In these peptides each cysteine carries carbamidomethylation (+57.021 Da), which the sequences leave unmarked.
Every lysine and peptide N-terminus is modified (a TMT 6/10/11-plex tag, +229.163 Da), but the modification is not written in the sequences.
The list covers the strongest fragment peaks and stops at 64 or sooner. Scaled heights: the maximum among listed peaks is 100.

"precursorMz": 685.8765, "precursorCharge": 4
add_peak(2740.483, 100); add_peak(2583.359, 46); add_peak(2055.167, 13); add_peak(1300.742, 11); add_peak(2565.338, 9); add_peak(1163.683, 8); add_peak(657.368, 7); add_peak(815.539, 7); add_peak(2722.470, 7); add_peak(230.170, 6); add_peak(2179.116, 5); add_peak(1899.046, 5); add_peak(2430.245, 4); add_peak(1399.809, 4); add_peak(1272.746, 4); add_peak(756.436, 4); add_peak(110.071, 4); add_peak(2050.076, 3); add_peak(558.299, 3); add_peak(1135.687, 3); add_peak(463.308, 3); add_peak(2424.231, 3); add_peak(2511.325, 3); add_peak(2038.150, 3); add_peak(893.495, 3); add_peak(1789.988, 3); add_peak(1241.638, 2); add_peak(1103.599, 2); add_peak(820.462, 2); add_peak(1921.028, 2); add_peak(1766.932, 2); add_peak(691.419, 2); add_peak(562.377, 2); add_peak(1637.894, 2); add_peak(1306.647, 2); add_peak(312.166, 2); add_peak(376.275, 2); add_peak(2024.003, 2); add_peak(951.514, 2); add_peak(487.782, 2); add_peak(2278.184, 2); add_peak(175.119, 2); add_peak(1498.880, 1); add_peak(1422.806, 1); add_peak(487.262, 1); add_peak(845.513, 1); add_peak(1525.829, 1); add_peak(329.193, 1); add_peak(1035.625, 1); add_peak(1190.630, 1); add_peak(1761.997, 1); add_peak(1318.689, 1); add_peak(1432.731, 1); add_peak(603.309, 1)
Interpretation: EKEEESQNKMEEVSK
Match confidence: fairly confident, 90%
Also possible: none
Formula: C105[13C]16H202N24[15N]4O40S | Theoretical neutral mass: 2739.4772 Da | Mass error: -0.1 ppm | Share of listed intensity explained: 46% | Backbone bonds with an ion: 12 of 14
Fragment annotation: y1+ at 376.275 | y2+ at 463.308 | y3+ at 562.377 | y4+ at 691.419 | y5+ at 820.462 | y8+ at 1422.806 | y10+ at 1637.894 | y11+ at 1766.932 | b3+ at 845.513 | b4++ at 487.782 | b5+ at 1103.599 | b6+ at 1190.630 | b7+ at 1318.689 | b8+ at 1432.731 | b9+ at 1789.988 | b10+ at 1921.028 | b11+ at 2050.076 | b12+ at 2179.116 | b13+ at 2278.184 | a9+ at 1761.997 | p+ at 2740.483 | whole tag at 230.170

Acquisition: Sample from Homo sapiens. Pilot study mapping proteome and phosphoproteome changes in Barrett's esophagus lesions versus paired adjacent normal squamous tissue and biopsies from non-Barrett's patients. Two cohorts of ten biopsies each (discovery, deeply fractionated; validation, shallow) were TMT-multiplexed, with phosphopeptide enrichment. Recorded for this sample: material: esophageal biopsy; multiplexed: Barrett's esophagus, paired adjacent normal and non-Barrett's control biopsies. Enzyme: trypsin. Which instrument? Q Exactive HF-X. Fragments with a clear isotope pattern were recalculated as singly charged ions.